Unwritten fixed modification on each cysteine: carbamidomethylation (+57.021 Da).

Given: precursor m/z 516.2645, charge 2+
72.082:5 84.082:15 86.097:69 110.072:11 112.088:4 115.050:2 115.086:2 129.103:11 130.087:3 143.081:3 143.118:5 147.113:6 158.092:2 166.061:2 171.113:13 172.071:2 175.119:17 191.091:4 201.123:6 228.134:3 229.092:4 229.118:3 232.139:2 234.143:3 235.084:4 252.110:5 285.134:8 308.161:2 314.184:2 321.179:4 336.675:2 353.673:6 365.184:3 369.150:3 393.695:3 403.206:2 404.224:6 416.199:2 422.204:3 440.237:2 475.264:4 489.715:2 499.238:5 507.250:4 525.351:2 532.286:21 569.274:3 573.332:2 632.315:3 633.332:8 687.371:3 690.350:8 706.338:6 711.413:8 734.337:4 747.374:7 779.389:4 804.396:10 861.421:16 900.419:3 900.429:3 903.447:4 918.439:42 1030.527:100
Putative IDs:
* IGGGGGTGASAAR, probability 99%
Modified residues: none; Chemical formula: C40H70N16O16; Theoretical neutral mass: 1030.5156 Da; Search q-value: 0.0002; Protein match: site-specific DNA-methyltransferase (adenine-specific) (SRIMR7_20875, A0ABY3Z3A6); Taxon: Streptomyces rimosus; Observed mass: 1030.514 Da; Order not shown by the fragments: S10-A12
Explained peaks: imm L/I 86.097; y12 918.439; y6 532.286; y1 175.119; y11 861.421; b2 171.113; y10 804.396; y8 690.350; y7 633.332; y9 747.374; y4 404.224; a2 143.118; internal-GGGG 229.092; imm R-17 112.088; y5 475.264; y11-18^2 422.204; y10-18^2 393.695; y9-18^2 365.184; y12-18 900.429; b3 228.134; internal-AA 143.081; y7-18^2 308.161; y1-17 158.092; internal-AA-28 115.086; internal-GG 115.050; internal-GGG 172.071; y8-18^2 336.675

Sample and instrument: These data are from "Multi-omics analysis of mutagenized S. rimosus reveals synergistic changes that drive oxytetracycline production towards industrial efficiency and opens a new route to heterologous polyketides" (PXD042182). In terms of species, the sample is from Streptomyces rimosus subsp. rimosus. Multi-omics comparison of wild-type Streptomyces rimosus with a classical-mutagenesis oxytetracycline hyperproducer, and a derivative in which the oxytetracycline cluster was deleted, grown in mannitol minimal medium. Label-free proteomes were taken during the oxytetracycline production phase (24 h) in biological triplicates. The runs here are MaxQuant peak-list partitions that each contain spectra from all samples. Sample details: material: cells. Digestion of the proteins employed trypsin. The peptides were measured on Q Exactive HF. Fragments with a clear isotope pattern were recalculated as singly charged ions.